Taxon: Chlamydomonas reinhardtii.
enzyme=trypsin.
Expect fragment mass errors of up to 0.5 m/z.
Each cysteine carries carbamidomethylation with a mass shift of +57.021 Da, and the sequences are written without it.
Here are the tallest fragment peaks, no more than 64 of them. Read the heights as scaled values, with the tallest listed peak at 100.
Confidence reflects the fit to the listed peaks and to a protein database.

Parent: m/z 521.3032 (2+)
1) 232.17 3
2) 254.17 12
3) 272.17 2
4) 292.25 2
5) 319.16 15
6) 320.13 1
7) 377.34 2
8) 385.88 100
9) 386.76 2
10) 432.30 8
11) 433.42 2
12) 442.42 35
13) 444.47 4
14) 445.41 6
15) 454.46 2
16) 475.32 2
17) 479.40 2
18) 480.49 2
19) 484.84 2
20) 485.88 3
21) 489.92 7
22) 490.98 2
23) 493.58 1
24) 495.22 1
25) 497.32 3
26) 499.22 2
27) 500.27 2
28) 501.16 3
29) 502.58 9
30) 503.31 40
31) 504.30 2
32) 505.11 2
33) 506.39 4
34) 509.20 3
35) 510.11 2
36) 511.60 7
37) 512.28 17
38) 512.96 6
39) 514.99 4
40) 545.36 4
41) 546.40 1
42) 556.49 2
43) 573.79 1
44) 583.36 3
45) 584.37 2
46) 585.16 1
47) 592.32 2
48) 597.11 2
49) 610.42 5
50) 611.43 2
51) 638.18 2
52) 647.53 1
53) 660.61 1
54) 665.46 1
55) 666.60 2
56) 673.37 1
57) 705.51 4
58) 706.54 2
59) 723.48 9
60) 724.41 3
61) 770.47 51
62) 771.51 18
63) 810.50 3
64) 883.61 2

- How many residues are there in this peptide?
  Residues: 10.

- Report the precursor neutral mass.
  1040.592 Da, i.e. (m/z − 1.00728) × 2.

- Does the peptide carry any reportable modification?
  None to report.

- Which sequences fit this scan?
  ASLPQLLSGR
Assignment confidence: near certain
Also possible: nothing close

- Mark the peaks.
  232.17 is y2+; 319.16 is y3+; 432.30 is y4+; 545.36 is y5+; 770.47 is y7+; 385.88 is y7++; 442.42 is y8++; 485.88 is y9++; 497.32 is b5+; 610.42 is b6+; 723.48 is b7+; 810.50 is b8+; 254.17 is b3-H2O+; 592.32 is b6-H2O+; 705.51 is b7-H2O+; 512.28 is p-H2O++; 433.42 is y4+ M+1; 546.40 is y5+ M+1; 611.43 is b6+ M+1; 706.54 is b7-H2O+ M+1; 724.41 is b7+ M+1; 771.51 is y7+ M+1

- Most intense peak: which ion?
  Ion: y7++. m/z: 385.88. Corresponds to the last 7 residues (PQLLSGR), charge 2+.

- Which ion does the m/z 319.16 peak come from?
  That's y3+ at m/z 319.16, in other words the last 3 residues (SGR), charge 1+.

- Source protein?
  SM/Sec1-family protein (CHLRE_11g467699v5, A0A2K3D7R4), residues 220 to 229.

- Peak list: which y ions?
  y2, y3, y4, y5, y7, y8 and y9.